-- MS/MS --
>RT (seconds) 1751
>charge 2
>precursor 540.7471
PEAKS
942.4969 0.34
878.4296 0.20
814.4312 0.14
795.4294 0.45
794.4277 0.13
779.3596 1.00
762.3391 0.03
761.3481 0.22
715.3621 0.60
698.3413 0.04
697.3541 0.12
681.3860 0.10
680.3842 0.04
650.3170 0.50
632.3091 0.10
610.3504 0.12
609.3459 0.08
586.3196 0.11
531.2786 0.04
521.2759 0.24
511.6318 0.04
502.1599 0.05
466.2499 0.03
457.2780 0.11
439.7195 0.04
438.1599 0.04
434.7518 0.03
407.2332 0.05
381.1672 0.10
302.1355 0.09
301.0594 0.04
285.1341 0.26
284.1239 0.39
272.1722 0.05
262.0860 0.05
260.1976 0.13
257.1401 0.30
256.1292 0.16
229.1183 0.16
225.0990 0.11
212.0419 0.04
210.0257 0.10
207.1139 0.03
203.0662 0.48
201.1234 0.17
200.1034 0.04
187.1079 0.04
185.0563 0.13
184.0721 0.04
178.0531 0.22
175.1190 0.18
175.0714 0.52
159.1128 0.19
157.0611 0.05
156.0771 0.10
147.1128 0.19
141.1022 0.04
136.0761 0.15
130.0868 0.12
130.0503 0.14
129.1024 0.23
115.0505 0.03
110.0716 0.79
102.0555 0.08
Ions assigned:
  102.0555 imm(E)
  129.1024 y1-H2O
  130.0868 y1-NH3
  147.1128 y1
  159.1128 SV-CO internal
  175.0714 a2
  185.0563 b2-H2O
  187.1079 SV internal
  201.1234 VE-CO internal
  203.0662 b2
  229.1183 VE internal
  260.1976 y2
  262.0860 NM[Oxidation] internal
  284.1239 b3-H2O
  302.1355 b3
  407.2332 y3
  439.7195 y7^2
  457.2780 y4-CH4SO
  521.2759 y4
  586.3196 y5-CH4SO
  632.3091 y5-H2O
  650.3170 y5
  715.3621 y6-CH4SO
  761.3481 y6-H2O
  762.3391 y6-NH3
  779.3596 y6
  814.4312 y7-CH4SO
  878.4296 y7
First choice: DSVEENM[Oxidation]LK, probability 0.99
Molecular formula: C43H73N11O19S | Theoretical neutral mass: 1079.4805 Da | Precursor error: -0.8 ppm | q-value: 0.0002 | Protein match: Helicase-like transcription factor (Hltf, Q6PCN7) | Position in protein: 958-966 | Taxon: Mus musculus

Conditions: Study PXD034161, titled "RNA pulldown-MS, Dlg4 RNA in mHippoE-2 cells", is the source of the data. Sample species: Mus musculus. Sample conditions: strain: mHippoE-2; material: hippocampal cell line lysate; extract: RNA pulldown, streptavidin-agarose, biotin elution. Peptides were generated by digestion with trypsin. The measurements were made on Q Exactive HF.